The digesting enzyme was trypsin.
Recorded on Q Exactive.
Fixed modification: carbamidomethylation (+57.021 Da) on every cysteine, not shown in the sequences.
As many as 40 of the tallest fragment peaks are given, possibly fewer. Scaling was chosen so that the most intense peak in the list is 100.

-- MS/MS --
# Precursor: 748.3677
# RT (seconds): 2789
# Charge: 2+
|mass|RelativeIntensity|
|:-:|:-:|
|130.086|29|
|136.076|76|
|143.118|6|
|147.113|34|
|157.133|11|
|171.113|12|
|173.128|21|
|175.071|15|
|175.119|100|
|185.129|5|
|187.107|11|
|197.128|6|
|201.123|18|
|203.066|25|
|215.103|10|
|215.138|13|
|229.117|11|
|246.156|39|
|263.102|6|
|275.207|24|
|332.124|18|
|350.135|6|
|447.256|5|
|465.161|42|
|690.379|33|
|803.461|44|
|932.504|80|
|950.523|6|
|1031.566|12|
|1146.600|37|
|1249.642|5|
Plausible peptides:
1) DSFDVELTAAGDKK	99%
Modified residues: none
Elemental formula: C64H102N16O25
Precursor error: +0.4 ppm
Matched intensity: 63%
What each peak is: y9 932.50, y8 803.46, b4 465.16, y11 1146.60, y1 147.11, y7 690.38, y1-NH3 130.09, b2 203.07, y2 275.21, int. VE-CO 201.12, b3-H2O 332.12, a2 175.07, int. LT 215.14, y10 1031.57, int. VE 229.12, int. DV-CO 187.11, int. DV 215.10, int. FD 263.10, int. LT-H2O 197.13, b3 350.14, y4 447.26